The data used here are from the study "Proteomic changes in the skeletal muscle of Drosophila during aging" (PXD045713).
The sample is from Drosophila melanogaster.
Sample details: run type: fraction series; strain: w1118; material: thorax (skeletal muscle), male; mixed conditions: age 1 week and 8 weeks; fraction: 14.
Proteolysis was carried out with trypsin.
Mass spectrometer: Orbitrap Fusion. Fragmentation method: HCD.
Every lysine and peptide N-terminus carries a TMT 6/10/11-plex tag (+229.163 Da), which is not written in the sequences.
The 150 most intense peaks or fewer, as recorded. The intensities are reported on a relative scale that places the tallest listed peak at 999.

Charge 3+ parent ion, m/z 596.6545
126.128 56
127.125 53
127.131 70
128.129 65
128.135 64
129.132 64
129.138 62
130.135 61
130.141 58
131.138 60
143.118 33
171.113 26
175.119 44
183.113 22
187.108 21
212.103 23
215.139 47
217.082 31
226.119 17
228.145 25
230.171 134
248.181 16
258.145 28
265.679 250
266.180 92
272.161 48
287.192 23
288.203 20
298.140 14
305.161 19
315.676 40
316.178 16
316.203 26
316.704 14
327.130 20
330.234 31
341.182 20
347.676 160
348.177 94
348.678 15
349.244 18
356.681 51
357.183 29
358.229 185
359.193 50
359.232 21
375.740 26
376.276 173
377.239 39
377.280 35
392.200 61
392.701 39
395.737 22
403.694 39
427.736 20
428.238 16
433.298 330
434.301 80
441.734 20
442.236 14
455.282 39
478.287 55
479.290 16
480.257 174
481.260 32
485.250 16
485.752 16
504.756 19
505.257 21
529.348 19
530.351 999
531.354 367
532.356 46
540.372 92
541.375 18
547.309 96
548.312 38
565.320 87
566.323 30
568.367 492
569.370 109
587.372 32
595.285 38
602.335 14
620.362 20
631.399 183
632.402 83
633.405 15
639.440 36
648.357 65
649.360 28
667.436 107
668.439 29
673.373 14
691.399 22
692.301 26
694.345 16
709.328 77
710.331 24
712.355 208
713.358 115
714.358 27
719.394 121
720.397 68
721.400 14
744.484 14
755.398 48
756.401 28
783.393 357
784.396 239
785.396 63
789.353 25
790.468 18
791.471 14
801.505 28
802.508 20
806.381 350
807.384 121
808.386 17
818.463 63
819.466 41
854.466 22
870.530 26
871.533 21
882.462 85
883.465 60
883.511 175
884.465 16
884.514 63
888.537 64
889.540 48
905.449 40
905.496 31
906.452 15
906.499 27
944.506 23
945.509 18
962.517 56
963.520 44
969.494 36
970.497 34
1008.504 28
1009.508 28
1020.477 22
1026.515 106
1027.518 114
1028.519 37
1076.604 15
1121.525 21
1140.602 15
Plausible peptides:
  GAPLVTDVPNDGTFR (prob. 0.99)
Precursor error: +0.0 ppm
Explained intensity: 32%
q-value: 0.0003
Organism: Drosophila melanogaster
Stretches of unproven order: N10-D11, G12-F14
Interpreted peaks: 126.128 -> reporter ion, 127.125 -> reporter ion, 127.131 -> reporter ion, 128.129 -> reporter ion, 128.135 -> reporter ion, 129.132 -> reporter ion, 129.138 -> reporter ion, 130.135 -> reporter ion, 130.141 -> reporter ion, 131.138 -> reporter ion, 175.119 -> y1, 230.171 -> cleaved tag, 287.192 -> b1, 305.161 -> y2-17, 327.130 -> internal-PND, 330.234 -> a2, 358.229 -> b2, 359.232 -> b2 isotope, 403.694 -> y7^2+, 455.282 -> b3, 480.257 -> y4, 481.260 -> y4 isotope, 540.372 -> a4, 541.375 -> a4 isotope, 568.367 -> b4, 569.370 -> b4 isotope, 639.440 -> a5, 667.436 -> b5, 668.439 -> b5 isotope, 692.301 -> y6-17, 709.328 -> y6, 710.331 -> y6 isotope, 789.353 -> y7-17, 806.381 -> y7, 807.384 -> y7 isotope, 808.386 -> y7 2nd isotope, 883.511 -> b7, 884.514 -> b7 isotope, 905.449 -> y8, 906.452 -> y8 isotope, 1020.477 -> y9, 1121.525 -> y10